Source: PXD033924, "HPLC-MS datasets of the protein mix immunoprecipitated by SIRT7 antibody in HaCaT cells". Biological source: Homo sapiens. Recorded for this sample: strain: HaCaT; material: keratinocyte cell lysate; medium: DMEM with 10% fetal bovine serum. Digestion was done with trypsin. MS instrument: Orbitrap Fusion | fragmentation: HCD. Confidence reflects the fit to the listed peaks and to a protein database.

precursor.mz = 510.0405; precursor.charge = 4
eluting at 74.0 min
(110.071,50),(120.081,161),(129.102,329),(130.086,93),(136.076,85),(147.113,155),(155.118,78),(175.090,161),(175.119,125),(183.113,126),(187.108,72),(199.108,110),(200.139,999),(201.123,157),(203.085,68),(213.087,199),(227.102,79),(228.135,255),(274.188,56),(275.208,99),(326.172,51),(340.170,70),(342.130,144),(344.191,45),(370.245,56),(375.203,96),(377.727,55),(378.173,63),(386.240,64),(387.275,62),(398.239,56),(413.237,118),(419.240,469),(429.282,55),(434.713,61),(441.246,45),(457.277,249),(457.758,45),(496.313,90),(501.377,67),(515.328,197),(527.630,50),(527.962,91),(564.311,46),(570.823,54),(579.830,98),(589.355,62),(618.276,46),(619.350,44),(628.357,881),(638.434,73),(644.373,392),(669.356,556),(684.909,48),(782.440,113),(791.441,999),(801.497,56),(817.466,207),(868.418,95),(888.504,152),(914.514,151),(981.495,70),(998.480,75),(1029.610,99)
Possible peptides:
#1 SKGLAPDLPEDLYHLIKK | 99%
Modifications: none
Chemical formula: C94H153N23O27
Calculated mass: 2036.1306 Da
Precursor mass error: +1.1 ppm
Share of listed intensity explained: 42%
Bonds covered: 11 of 17
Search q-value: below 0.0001
Source protein: Small ribosomal subunit protein uS15 (RPS13, P62277)
Position in protein: 77-94
Taxon: Homo sapiens
Precursor neutral mass: 2036.133 Da
Order not shown by the fragments: S1-L4, P6-D7, D11-L12
Labelled peaks: Imm-H at 110.071; y1-H2O at 129.102; y1-NH3 at 130.086; Imm-Y at 136.076; y1 at 147.113; b2-NH3 at 199.108; y2 at 275.208; internal PDL at 326.172; internal PED at 342.130; internal KGLA at 370.245; b4 at 386.240; y10+++ at 419.240; a5 at 429.282; b5 at 457.277; y4 at 501.377; y13+++ at 527.630; y13+++ M+1 at 527.962; y9-H2O++ at 570.823; y9++ at 579.830; internal PEDLY at 618.276; y10-H2O++ at 619.350; y10++ at 628.357; y5 at 638.434; b7 at 669.356; b8 at 782.440; y6 at 801.497; y8 at 1029.610
Likely also present: NLFEQLVR (2+, m/z 509.79): y1 at 175.119; b2 at 228.135; y2 at 274.188; b3 at 375.203; y3 at 387.275; y4 at 515.328; y5 at 644.373; y6 at 791.441